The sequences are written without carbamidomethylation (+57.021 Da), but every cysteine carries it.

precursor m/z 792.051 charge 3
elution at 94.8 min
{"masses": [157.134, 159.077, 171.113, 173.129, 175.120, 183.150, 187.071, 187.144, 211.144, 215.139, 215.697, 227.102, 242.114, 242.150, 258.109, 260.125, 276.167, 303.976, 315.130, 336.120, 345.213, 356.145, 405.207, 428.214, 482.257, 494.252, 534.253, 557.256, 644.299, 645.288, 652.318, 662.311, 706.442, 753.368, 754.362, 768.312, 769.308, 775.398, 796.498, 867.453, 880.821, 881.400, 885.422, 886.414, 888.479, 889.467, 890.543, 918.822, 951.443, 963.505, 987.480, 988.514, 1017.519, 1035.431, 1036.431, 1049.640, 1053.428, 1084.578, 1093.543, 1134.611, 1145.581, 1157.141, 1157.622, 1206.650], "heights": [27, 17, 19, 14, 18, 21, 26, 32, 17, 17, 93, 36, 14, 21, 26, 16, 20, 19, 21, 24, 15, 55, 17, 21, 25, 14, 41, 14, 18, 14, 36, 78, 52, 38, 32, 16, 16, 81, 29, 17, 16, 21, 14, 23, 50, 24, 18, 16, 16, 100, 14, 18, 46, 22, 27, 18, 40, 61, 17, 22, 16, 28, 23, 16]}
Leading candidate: DAAGLESQLQDTQELLQEETR
Confidence in the match: 99%
Next best: none
Modifications: none; Elemental formula: C97H160N28O41; Calculated mass: 2373.1296 Da; Matched intensity: 29%; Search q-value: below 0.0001; Source protein: Myosin-10 (MYH10, Q27991); Location: 1309-1329; Protein's organism: Bos taurus; Neutral mass: 2373.131 Da
Matched peaks: 159.077 -> a2+, 175.120 -> y1+, 187.071 -> b2+, 242.150 -> int AGL, 258.109 -> b3+, 276.167 -> y2+, 315.130 -> b4+, 405.207 -> y3+, 428.214 -> b5+, 534.253 -> y4+, 557.256 -> b6+, 645.288 -> y5-NH3+, 662.311 -> y5+, 775.398 -> y6+, 888.479 -> y7+, 1017.519 -> y8+, 1145.581 -> y9+

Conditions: Material from Bos taurus was analysed. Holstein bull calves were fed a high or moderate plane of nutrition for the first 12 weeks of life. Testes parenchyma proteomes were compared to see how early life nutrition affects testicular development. Testis tissue homogenized, digested with PreOmics iST kit; label-free DDA on Q Exactive HF-X with M-Class UPLC, C18 column, 85 min gradient. Conditions of this sample: material: testes parenchyma. The digestion used trypsin. Fragmentation used: HCD.